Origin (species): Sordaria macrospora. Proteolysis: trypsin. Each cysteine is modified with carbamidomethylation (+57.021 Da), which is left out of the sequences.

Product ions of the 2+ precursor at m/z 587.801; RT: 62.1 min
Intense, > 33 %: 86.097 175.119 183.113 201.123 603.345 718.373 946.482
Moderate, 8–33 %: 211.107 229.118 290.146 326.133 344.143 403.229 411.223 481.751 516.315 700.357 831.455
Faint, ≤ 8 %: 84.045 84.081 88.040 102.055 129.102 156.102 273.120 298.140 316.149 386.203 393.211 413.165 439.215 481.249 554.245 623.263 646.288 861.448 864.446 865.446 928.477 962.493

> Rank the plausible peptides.
EVDLDSIIDR - very strong

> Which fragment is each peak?
y1 at 175.119; y2 at 290.146; y3 at 403.229; y4 at 516.315; y5 at 603.345; y6 at 718.373; y7 at 831.455; y8 at 946.482; b2 at 229.118; b3 at 344.143; y2-17 at 273.120; y3-17 at 386.203; y6-18 at 700.357; y8-18 at 928.477; b2-18 at 211.107; b3-18 at 326.133; b4-18 at 439.215; b5-18 at 554.245; a1 at 102.055; a2 at 201.123; a3 at 316.149; imm. E-18 at 84.045; imm. L/I at 86.097; imm. D at 88.040

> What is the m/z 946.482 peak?
The m/z 946.482 peak is y8, meaning the last 8 residues (DLDSIIDR), charge 1+.

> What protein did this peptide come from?
Serine/threonine-protein phosphatase (SMACR_00134, A0A8S8ZSG0), residues 6 to 15.

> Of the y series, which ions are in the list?
y1, y2, y3, y4, y5, y6, y7 and y8.